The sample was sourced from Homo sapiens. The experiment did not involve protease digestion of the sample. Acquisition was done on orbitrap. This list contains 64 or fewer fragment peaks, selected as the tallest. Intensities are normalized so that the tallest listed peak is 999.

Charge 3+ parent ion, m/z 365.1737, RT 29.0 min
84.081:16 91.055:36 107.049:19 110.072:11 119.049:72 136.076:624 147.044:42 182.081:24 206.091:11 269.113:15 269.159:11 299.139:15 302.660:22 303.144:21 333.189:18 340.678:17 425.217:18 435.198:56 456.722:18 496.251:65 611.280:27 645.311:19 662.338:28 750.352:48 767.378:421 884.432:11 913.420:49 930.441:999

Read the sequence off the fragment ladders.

The precursor sits at m/z 365.1737 with charge 3+, so the neutral mass is 1092.499 Da.

The y ions, taken from the C-terminus, build up from water plus a proton (19.018):
y1 182.081: +163.063 = Y
y2 269.113: +87.032 = S
y3 425.217: +156.104 = R
y4 496.251: +71.034 = A
y5 611.280: +115.029 = D
y6 767.378: +156.098 = R
y7 930.441: +163.063 = Y
Delta mass, final y ion to intact peptide (MH+): 163.07 = Y

With a calculated mass of 1092.499 Da, YYRDARSY is the matched peptide.

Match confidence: 99%
Identified fragments: y1 at 182.081, y2 at 269.113, y3 at 425.217, y4 at 496.251, y5 at 611.280, y6 at 767.378, y7 at 930.441, b7 2+ at 456.722, y6-NH3 at 750.352, y7-NH3 at 913.420, a2 at 299.139, internal YRD at 435.198, imm Y at 136.076